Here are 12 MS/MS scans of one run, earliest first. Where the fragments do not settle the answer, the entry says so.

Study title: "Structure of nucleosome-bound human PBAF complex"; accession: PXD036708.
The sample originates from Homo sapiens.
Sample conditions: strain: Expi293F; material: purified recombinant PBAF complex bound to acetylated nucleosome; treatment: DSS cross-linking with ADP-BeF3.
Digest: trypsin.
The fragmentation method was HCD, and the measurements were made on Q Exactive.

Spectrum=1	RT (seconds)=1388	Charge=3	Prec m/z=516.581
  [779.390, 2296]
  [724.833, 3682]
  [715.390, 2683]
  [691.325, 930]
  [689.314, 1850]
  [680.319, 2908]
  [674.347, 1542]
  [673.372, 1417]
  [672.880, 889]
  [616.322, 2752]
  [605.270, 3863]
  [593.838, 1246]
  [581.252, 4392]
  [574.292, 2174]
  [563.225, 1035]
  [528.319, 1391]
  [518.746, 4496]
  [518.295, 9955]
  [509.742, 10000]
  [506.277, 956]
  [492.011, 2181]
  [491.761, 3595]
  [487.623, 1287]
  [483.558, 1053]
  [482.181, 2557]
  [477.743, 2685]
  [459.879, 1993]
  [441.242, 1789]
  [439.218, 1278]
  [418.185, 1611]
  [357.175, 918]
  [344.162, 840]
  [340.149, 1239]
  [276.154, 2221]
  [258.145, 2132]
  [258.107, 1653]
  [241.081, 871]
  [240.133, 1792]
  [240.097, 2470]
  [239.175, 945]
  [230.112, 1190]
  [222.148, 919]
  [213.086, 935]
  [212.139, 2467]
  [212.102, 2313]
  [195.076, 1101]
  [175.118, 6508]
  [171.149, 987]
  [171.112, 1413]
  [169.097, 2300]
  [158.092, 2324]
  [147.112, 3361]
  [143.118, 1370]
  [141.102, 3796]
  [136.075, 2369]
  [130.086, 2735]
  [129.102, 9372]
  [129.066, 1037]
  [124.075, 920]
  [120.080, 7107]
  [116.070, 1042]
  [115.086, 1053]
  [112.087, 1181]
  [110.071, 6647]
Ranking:
1. VAS[-18.0106]VFANADKGDDEK (prob. 85%)
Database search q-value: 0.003
Annotated peaks: [(129.102, "y1-H2O"), (120.080, "Imm-F"), (605.270, "y11 2+"), (724.833, "y14 2+"), (147.112, "y1"), (130.086, "y1-NH3"), (212.139, "a3"), (276.154, "y2"), (258.145, "y2-H2O"), (459.879, "y13 3+"), (689.314, "y13 2+"), (240.133, "b3"), (171.112, "b2"), (143.118, "a2"), (483.558, "y14 3+"), (563.225, "y5"), (691.325, "y6")]

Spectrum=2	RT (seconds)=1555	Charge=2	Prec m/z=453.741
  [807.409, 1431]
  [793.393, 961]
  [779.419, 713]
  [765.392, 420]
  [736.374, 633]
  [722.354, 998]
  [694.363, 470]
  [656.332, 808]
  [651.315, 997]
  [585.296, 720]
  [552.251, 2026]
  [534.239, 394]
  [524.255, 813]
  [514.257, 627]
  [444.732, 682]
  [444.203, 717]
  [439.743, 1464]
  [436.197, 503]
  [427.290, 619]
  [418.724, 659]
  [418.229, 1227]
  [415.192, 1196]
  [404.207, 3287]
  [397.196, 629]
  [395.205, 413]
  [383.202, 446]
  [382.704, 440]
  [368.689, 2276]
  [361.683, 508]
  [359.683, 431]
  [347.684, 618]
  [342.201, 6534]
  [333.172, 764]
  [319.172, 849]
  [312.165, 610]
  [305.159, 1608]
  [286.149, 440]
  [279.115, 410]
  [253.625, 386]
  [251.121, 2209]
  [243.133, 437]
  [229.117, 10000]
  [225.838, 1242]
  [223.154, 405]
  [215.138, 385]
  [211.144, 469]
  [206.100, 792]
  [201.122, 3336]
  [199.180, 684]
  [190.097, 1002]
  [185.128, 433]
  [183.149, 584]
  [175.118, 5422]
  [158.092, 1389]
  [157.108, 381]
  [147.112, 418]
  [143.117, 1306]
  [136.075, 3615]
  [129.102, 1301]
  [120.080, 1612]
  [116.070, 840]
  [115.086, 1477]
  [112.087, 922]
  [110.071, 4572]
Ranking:
1. HLAAVEE[-18.0106]R (prob. 70%)
2. HLAAVE[-18.0106]ER (prob. 15%)
Annotated peaks under the best match: [(175.118, "y1"), (110.071, "Imm-H"), (158.092, "y1-NH3"), (415.192, "y3"), (112.087, "Imm-R-NH3"), (656.332, "y6"), (585.296, "y5"), (444.732, "p-H2O 2+"), (514.257, "y4"), (286.149, "y2"), (223.154, "a2"), (157.108, "y1-H2O")]

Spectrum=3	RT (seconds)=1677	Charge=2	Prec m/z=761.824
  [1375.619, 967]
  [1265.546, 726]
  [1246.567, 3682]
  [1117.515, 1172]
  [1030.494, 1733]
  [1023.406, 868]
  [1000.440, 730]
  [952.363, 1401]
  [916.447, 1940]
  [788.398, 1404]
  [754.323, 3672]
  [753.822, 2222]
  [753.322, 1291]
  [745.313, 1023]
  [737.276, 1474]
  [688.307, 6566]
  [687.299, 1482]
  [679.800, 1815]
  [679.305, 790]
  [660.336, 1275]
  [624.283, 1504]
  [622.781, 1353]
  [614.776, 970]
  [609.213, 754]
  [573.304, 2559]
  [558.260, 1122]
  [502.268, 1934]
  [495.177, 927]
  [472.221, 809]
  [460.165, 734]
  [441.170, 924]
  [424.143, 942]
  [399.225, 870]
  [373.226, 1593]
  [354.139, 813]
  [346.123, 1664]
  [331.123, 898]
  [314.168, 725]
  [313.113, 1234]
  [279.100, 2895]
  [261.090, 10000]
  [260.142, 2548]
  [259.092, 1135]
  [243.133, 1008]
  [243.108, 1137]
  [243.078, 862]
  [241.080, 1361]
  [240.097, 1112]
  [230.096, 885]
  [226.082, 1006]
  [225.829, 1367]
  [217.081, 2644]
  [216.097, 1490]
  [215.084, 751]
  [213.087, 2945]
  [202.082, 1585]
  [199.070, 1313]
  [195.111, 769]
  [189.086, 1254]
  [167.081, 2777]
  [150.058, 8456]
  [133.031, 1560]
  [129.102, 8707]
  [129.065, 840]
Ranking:
1. M[+15.9949]KLE[-18.0106]ASQQNSEEM (prob. 65%)
2. M[+15.9949]KLEAS[-18.0106]QQNSEEM (prob. 20%)
Annotated peaks under the best match: [(261.090, "y2-H2O"), (150.058, "y1"), (688.307, "y12 2+"), (754.323, "p-NH3 2+ M+2"), (279.100, "y2"), (753.822, "p-NH3 2+ M+1"), (679.800, "y12-NH3 2+"), (346.123, "SEE internal"), (687.299, "b12 2+"), (737.276, "y6"), (952.363, "y8"), (622.781, "b11 2+"), (753.322, "p-NH3 2+"), (313.113, "NSE-H2O internal"), (558.260, "b10 2+"), (1375.619, "y12"), (495.177, "y4"), (331.123, "NSE internal"), (1023.406, "y9"), (679.305, "y12-H2O 2+"), (609.213, "y5"), (460.165, "NSEE internal")]

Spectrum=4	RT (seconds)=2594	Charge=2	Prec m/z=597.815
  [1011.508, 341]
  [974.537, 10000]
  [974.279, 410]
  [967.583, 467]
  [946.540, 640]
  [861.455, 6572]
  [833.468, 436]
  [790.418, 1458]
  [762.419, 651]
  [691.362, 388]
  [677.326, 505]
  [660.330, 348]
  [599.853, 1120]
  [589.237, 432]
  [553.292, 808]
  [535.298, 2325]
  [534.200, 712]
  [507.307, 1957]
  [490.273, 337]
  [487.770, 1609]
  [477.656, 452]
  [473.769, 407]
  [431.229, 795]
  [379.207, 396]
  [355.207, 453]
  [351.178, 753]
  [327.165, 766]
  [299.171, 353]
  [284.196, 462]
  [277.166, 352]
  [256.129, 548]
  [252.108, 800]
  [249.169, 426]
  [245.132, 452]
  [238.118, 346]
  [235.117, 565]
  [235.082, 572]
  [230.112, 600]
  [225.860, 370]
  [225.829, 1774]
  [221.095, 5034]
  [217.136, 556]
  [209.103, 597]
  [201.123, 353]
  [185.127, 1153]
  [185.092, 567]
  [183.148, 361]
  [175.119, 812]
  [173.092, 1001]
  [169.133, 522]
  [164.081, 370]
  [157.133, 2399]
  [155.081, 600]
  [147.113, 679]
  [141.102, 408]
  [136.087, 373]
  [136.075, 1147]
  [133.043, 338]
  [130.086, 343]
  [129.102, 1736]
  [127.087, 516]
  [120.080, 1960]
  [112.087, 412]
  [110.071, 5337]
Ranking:
1. AIVNHPSAALMA (prob. 99%)
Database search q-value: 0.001 | Peptide ends: one end was not made by the enzyme
Annotated peaks: [(974.537, "b10"), (861.455, "b9"), (110.071, "Imm-H"), (221.095, "y2"), (157.133, "a2"), (535.298, "b5"), (487.770, "b10 2+"), (790.418, "b8"), (185.127, "b2"), (553.292, "b11 2+"), (252.108, "NH internal"), (431.229, "b9 2+"), (327.165, "PSAA internal"), (351.178, "VNH internal"), (762.419, "a8"), (946.540, "a10"), (230.112, "SAA internal"), (185.092, "PS internal"), (235.117, "HP internal"), (217.136, "LM-CO internal"), (256.129, "PSA internal"), (284.196, "b3"), (245.132, "LM internal"), (660.330, "y7"), (238.118, "PSA-H2O internal")]

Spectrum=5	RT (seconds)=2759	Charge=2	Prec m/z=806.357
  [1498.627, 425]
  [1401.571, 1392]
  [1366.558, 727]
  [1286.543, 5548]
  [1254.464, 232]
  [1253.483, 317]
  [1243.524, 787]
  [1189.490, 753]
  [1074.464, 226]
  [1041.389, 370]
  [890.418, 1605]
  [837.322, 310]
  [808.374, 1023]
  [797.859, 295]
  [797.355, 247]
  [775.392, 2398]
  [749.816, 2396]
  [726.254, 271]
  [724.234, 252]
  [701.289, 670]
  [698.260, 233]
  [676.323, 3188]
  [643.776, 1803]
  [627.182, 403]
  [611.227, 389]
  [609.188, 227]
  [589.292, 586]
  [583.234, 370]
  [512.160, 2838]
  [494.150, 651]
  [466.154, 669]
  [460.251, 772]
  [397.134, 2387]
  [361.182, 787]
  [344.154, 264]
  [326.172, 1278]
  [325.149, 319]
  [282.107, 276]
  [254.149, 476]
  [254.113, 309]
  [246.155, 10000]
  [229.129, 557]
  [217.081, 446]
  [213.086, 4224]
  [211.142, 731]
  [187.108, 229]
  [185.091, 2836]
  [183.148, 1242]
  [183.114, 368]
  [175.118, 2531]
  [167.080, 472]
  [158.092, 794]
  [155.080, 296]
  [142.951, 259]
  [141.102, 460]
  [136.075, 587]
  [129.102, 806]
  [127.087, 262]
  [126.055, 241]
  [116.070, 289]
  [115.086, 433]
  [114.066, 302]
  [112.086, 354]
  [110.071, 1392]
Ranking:
1. IPDPDSD[-18.0106]DVSEVDAR (prob. 40%)
2. IPDPDS[-18.0106]DDVSEVDAR (prob. 30%)
3. IPDPD[-18.0106]SDDVSEVDAR (prob. 20%)
Annotated peaks under the best match: [(246.155, "y2"), (1286.543, "y12"), (213.086, "PD internal"), (676.323, "y6"), (512.160, "PDSD[-18.0106]D internal"), (185.091, "PD-CO internal"), (175.118, "y1"), (775.392, "y7"), (749.816, "y14 2+"), (397.134, "PDSD[-18.0106] internal"), (643.776, "y12 2+"), (890.418, "y8"), (1401.571, "y13"), (326.172, "b3"), (183.148, "a2"), (158.092, "y1-NH3"), (361.182, "y3"), (460.251, "y4"), (1189.490, "y11"), (211.142, "b2"), (1366.558, "b13"), (701.289, "y13 2+"), (589.292, "y5"), (229.129, "y2-NH3"), (217.081, "SE internal"), (1498.627, "y14"), (611.227, "PDSD[-18.0106]DV internal"), (112.086, "Imm-R-NH3"), (837.322, "b8"), (797.859, "p-H2O 2+ M+1"), (344.154, "y3-NH3"), (797.355, "p-H2O 2+"), (187.108, "VS internal"), (1074.464, "y10")]

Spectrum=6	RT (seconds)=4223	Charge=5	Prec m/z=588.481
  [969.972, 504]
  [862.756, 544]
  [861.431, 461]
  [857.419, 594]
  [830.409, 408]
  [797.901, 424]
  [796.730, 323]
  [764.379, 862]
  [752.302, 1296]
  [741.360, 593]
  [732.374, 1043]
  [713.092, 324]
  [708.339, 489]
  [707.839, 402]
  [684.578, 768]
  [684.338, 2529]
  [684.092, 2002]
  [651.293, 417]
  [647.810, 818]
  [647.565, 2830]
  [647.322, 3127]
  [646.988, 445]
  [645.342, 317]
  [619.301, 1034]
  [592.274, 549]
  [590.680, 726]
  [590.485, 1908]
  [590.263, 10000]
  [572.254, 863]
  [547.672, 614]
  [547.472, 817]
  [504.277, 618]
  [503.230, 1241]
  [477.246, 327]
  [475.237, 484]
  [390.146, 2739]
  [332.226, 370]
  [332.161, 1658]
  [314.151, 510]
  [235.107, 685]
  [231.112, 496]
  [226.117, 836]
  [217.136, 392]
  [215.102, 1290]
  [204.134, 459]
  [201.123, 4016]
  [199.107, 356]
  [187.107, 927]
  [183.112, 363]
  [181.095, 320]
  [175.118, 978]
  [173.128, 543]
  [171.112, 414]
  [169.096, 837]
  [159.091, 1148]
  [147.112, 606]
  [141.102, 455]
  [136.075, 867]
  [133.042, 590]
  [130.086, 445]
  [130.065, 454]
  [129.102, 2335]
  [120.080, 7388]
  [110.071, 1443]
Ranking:
1. M[+15.9949]HQIC[+57.0215]VLHHEIIWPAGFVC[+57.0215]DGC[+57.0215]LK via the M+2 peak (prob. 90%)
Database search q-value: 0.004
Annotated peaks: [(120.080, "Imm-F"), (647.322, "b16 3+ M+1"), (129.102, "y1-H2O"), (110.071, "Imm-H"), (752.302, "y6"), (159.091, "Imm-W"), (764.379, "b12 2+"), (226.117, "PAG internal"), (147.112, "y1"), (857.419, "b13 2+"), (133.042, "Imm-C(cam)"), (592.274, "y5"), (969.972, "b16 2+"), (708.339, "b11 2+ M+1"), (646.988, "b16 3+"), (130.086, "y1-NH3"), (651.293, "b10 2+"), (707.839, "b11 2+"), (477.246, "y4")]

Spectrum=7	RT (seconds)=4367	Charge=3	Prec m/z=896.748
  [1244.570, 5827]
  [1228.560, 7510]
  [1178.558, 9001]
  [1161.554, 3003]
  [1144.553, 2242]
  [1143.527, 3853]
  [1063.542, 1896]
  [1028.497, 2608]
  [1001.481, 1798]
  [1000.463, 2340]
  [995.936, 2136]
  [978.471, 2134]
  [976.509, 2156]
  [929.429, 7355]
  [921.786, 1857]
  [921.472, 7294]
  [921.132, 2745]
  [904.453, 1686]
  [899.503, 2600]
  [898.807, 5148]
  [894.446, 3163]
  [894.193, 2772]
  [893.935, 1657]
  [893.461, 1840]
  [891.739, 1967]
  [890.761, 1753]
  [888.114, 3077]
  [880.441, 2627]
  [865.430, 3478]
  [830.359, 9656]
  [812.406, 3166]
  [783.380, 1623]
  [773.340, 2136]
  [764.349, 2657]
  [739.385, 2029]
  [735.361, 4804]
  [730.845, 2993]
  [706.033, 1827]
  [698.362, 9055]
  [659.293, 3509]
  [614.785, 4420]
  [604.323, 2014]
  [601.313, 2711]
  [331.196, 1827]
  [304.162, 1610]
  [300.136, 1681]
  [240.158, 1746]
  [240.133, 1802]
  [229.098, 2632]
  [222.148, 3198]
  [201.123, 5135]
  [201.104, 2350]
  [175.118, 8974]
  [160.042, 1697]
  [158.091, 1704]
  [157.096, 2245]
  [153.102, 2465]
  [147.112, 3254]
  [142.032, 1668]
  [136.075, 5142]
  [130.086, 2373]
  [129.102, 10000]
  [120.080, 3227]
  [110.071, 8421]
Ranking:
1. PIQHQMPPMTPMAPMGMNPPPMTR (prob. 90%)
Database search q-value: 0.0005
Annotated peaks: [(698.362, "y6"), (175.118, "y1"), (110.071, "Imm-H"), (1228.560, "y11"), (735.361, "b6"), (614.785, "y11 2+"), (812.406, "y7"), (1161.554, "b10"), (730.845, "b13 2+"), (601.313, "y5"), (764.349, "y14 2+"), (1000.463, "y9"), (995.936, "b18 2+"), (604.323, "b5"), (158.091, "y1-NH3"), (300.136, "PMA internal")]

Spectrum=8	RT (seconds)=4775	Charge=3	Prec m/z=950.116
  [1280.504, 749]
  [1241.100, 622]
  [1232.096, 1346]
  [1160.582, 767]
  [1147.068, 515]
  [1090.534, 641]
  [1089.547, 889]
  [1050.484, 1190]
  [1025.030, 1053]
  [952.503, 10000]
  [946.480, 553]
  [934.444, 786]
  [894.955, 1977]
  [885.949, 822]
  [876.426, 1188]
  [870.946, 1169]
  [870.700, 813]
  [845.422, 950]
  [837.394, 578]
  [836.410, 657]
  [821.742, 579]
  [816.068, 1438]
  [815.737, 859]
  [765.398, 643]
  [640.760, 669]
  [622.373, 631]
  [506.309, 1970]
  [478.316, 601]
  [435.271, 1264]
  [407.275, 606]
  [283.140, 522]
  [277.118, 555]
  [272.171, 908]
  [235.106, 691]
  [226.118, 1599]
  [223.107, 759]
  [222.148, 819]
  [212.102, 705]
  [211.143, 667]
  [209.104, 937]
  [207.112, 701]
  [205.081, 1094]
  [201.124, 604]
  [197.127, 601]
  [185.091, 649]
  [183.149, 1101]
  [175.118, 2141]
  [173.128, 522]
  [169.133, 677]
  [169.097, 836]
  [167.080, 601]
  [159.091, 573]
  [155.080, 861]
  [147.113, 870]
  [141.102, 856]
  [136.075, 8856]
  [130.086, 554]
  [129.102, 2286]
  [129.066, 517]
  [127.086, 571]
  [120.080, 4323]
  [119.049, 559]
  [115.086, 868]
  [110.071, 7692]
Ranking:
1. ALIHAPPQRPQDDYSVLFEDTSYAD (prob. 90%)
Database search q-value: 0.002 | Peptide ends: one end was not made by the enzyme
Annotated peaks: [(136.075, "Imm-Y"), (110.071, "Imm-H"), (120.080, "Imm-F"), (894.955, "b16 2+"), (506.309, "b5"), (226.118, "PQ internal"), (1232.096, "b22-H2O 2+"), (435.271, "b4"), (205.081, "y2"), (1025.030, "b18 2+"), (845.422, "b15 2+"), (209.104, "HA internal"), (1089.547, "b19 2+"), (141.102, "AP-CO internal"), (169.097, "AP internal"), (885.949, "b16-H2O 2+"), (207.112, "YA-CO internal"), (235.106, "YA internal"), (836.410, "b15-H2O 2+"), (1241.100, "b22 2+"), (407.275, "a4"), (478.316, "a5"), (277.118, "FE internal"), (1147.068, "b20 2+")]

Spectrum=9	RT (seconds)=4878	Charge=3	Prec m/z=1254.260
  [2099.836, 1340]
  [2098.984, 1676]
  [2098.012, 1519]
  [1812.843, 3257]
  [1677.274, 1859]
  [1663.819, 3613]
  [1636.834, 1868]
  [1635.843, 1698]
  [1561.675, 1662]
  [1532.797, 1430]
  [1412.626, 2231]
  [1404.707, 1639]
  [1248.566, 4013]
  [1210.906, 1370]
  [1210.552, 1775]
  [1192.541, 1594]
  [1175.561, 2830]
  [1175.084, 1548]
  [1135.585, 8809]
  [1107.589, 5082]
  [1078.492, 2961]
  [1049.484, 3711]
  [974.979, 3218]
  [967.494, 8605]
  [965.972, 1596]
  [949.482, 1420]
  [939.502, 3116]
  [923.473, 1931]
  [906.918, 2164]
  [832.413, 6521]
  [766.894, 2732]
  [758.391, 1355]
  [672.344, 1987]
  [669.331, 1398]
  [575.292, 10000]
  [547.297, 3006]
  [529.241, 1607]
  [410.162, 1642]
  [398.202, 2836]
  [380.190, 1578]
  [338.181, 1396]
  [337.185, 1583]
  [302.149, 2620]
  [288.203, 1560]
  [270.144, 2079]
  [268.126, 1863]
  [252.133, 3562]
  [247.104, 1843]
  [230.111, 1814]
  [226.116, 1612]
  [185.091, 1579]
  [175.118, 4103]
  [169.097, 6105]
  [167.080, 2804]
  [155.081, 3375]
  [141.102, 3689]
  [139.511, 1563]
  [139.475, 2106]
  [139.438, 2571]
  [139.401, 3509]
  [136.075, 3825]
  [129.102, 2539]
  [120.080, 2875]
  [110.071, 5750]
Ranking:
1. RPSYAPPPTPAPATQMPSTPGFVGYNPYSHLAYNN (prob. 90%)
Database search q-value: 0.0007 | Peptide ends: one end was not made by the enzyme
Annotated peaks: [(575.292, "b5"), (1135.585, "b11"), (967.494, "b9"), (832.413, "b16 2+"), (169.097, "AP internal"), (110.071, "Imm-H"), (1107.589, "a11"), (136.075, "Imm-Y"), (1049.484, "y19 2+"), (141.102, "AP-CO internal"), (1663.819, "b16"), (252.133, "TPA-H2O internal"), (155.081, "PG internal"), (1812.843, "y16"), (974.979, "b19 2+"), (939.502, "a9"), (547.297, "a5"), (1078.492, "y9"), (120.080, "Imm-F"), (398.202, "PATQ internal"), (167.080, "PS-H2O internal"), (766.894, "b15 2+"), (302.149, "PGF internal"), (1412.626, "y12"), (906.918, "y16 2+"), (270.144, "TPA internal"), (672.344, "b6"), (247.104, "y2"), (230.111, "TQ internal"), (410.162, "y3"), (529.241, "PATQM internal"), (965.972, "b19-H2O 2+"), (1192.541, "y10"), (337.185, "PAPA internal"), (185.091, "PS internal"), (1175.084, "b23 2+"), (949.482, "b9-H2O"), (669.331, "PYSHLA internal"), (338.181, "SHL internal")]

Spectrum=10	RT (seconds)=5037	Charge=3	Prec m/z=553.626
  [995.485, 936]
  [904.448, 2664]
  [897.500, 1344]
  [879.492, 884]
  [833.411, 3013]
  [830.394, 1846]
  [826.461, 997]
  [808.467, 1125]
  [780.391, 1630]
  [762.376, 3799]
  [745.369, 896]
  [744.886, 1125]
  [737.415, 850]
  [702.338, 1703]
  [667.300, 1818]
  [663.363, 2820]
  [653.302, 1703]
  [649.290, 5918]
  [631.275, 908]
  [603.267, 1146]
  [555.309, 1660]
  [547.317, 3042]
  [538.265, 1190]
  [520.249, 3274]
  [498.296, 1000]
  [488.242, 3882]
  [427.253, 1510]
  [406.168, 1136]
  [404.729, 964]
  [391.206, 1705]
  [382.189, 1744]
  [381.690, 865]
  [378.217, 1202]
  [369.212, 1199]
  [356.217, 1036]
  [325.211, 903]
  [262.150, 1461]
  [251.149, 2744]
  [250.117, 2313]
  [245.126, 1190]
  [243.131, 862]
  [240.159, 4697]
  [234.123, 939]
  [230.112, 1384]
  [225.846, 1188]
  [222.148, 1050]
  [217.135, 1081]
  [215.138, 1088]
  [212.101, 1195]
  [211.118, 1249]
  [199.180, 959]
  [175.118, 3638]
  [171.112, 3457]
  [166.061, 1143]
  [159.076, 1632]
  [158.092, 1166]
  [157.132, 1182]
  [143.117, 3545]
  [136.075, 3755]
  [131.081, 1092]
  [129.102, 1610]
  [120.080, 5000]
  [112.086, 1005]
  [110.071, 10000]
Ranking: no confident match

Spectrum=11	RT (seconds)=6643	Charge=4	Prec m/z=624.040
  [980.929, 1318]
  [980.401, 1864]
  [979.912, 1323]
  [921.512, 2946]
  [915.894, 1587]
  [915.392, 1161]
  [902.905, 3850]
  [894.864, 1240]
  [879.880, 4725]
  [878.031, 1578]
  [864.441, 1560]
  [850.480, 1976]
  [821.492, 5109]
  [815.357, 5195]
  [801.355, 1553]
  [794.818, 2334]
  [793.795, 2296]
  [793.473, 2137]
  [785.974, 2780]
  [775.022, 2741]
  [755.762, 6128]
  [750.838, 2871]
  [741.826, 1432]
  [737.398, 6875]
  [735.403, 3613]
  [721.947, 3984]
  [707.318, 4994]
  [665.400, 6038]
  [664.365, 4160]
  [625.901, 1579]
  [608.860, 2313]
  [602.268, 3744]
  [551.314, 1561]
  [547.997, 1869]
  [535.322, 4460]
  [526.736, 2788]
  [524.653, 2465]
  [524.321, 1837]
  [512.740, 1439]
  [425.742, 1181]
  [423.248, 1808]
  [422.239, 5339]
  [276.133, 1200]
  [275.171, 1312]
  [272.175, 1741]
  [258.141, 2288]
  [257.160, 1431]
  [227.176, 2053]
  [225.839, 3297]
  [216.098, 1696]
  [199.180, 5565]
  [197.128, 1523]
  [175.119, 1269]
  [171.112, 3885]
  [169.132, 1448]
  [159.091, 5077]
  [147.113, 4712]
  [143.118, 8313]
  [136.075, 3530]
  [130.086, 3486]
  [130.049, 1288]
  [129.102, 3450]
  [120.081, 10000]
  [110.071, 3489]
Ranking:
1. AVTNFGVPVEVFDSEEAEIFQK plus a calcium ion in place of two protons (+37.947 Da), site not determined (prob. 40%)
Annotated peaks: [(120.081, "Imm-F"), (143.118, "a2"), (422.239, "y3"), (147.113, "y1"), (535.322, "y4"), (664.365, "y5"), (171.112, "b2"), (902.905, "y15 2+"), (735.403, "y6"), (130.086, "y1-NH3"), (129.102, "y1-H2O"), (258.141, "y2-NH3"), (864.441, "y7"), (257.160, "y2-H2O"), (275.171, "y2")]

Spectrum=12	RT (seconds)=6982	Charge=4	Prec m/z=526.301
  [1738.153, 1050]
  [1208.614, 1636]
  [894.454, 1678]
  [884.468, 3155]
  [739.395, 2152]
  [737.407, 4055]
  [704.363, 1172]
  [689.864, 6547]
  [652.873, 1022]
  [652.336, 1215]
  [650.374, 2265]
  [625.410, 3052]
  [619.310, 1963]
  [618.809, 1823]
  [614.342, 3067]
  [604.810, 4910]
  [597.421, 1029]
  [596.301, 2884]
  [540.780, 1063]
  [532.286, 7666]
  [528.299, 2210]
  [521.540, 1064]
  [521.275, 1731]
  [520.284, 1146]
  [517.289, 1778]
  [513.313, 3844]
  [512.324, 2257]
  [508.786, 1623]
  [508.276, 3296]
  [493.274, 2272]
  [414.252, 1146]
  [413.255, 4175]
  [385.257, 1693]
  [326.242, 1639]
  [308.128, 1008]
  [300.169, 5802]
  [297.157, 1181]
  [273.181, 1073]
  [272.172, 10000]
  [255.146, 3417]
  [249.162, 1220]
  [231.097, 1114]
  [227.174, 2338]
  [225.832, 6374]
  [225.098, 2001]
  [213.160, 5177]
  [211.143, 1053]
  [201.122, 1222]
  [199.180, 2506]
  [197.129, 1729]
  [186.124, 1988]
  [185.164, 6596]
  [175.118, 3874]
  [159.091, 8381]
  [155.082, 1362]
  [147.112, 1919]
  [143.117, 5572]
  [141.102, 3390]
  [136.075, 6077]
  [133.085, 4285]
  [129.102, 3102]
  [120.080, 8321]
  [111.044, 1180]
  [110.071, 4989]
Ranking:
1. VLLWLVGLQN[-17.0265]VFSHQLPR (prob. 70%)
Annotated peaks: [(272.172, "y2"), (159.091, "Imm-W"), (120.080, "Imm-F"), (185.164, "a2"), (689.864, "y12 2+"), (300.169, "LW internal"), (213.160, "b2"), (110.071, "Imm-H"), (604.810, "y10 2+"), (413.255, "LLW internal"), (737.407, "y6"), (175.118, "y1"), (513.313, "y4"), (255.146, "y2-NH3"), (884.468, "y7"), (625.410, "b5"), (596.301, "y10-NH3 2+"), (199.180, "LL-CO internal"), (227.174, "LL internal"), (493.274, "y13 3+"), (650.374, "y5"), (512.324, "b4"), (739.395, "y13 2+"), (225.098, "SH internal"), (385.257, "y3"), (326.242, "b3"), (1208.614, "y10"), (540.780, "y9 2+"), (211.143, "LP internal")]